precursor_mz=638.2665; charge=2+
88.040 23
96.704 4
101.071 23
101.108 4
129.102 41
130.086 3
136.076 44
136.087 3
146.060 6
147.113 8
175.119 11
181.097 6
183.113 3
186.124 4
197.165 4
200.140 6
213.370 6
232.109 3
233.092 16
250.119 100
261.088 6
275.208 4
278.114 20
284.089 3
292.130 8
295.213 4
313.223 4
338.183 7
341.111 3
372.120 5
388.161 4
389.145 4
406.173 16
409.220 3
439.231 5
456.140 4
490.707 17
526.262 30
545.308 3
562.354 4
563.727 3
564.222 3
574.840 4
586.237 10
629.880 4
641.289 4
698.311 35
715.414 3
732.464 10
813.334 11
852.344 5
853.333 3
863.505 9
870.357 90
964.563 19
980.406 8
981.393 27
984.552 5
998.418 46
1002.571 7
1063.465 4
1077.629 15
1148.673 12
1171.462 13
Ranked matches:
1. NYQGDGDSTYR - confident, 99%
PTMs: none; Formula: C52H74N16O22; Calculated monoisotopic mass: 1274.5164 Da; Error: +1.6 ppm; Matched intensity: 66%; Bond coverage: 9 of 10; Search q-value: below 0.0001; From protein: succinate dehydrogenase (SAMN05192540_1253, A0A1H4LBE5); Residues: 86-96; Neutral mass: 1274.518 Da; Order not shown by the fragments: N1-Y2
Fragment assignments: 88.040 -> Imm-D; 101.071 -> Imm-Q; 136.076 -> Imm-Y; 175.119 -> y1; 250.119 -> a2; 261.088 -> b2-NH3; 278.114 -> b2; 292.130 -> internal YQ; 338.183 -> y2; 388.161 -> b3-H2O; 389.145 -> b3-NH3; 406.173 -> b3; 439.231 -> y3; 490.707 -> y9-H2O++; 526.262 -> y4; 641.289 -> y5; 698.311 -> y6; 813.334 -> y7; 852.344 -> y8-H2O; 853.333 -> y8-NH3; 870.357 -> y8; 980.406 -> y9-H2O; 981.393 -> y9-NH3; 998.418 -> y9
Likely interfering peptide: KAITMGISTVKK/2 at m/z 638.89, with 147.113 -> y1; 200.140 -> b2; 275.208 -> y2; 313.223 -> b3; 545.308 -> b5; 562.354 -> y5; 715.414 -> b7; 732.464 -> y7; 863.505 -> y8; 1002.571 -> b10; 1077.629 -> y10; 1148.673 -> y11

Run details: Sample from Maribacter sp. MAR_2009_72. Sample conditions: strain: MAR_2009_72 (DSM 29384); material: cells; medium: HaHa_100V with 0.3 g/L casamino acids; treatment: galactose; dose: 2 g/L; time: harvest at OD600 0.25. The digest was prepared with trypsin. The measurements used Q Exactive HF as the mass spectrometer and HCD for fragmentation.